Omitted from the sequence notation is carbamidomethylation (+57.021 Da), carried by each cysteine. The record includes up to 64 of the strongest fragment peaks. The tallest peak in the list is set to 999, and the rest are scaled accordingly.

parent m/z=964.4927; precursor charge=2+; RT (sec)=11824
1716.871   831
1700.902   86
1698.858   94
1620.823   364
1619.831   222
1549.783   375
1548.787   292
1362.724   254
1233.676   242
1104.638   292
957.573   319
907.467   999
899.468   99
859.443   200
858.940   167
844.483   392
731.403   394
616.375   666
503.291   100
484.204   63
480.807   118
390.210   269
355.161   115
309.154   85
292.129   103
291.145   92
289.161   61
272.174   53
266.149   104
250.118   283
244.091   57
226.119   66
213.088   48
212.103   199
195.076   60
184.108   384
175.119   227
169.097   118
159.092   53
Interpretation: NPPAGEEEFLLDLITNR
ID confidence: almost certain
Formula: C85H134N22O29
Theoretical neutral mass: 1926.9687 Da
Error: +1.1 ppm
Intensity explained: 91%
Bond coverage: 15 of 16
Protein: Aconitate hydratase B (acnB, Q9I2V5)
Protein's organism: Pseudomonas aeruginosa
Observed mass: 1926.971 Da
Order taken from the database: G5-E6
Marked peaks: int(PA) 169.097; y1 175.119; a2 184.108; b2-NH3 195.076; b2 212.103; int(PAG) 226.119; int(PPA) 266.149; y2 289.161; b3-H2O 291.145; b3-NH3 292.129; b3 309.154; int(PAGE) 355.161; y3 390.210; int(PAGEE) 484.204; y4 503.291; y5 616.375; y6 731.403; y7 844.483; y15²⁺ 858.940; y15²⁺+i 859.443; y16²⁺ 907.467; y8 957.573; y9 1104.638; y10 1233.676; y11 1362.724; y13 1548.787; y13+i 1549.783; y14 1619.831; y14+i 1620.823; y15-H2O 1698.858; y15 1716.871

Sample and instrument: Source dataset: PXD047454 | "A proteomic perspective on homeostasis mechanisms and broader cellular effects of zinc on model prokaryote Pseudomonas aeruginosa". Sample origin: Pseudomonas aeruginosa PAO1. Recorded for this sample: material: cells; medium: M9 minimal medium; time: 16 h (mid-log phase). Cleavage enzyme: trypsin. Recorded on Q Exactive.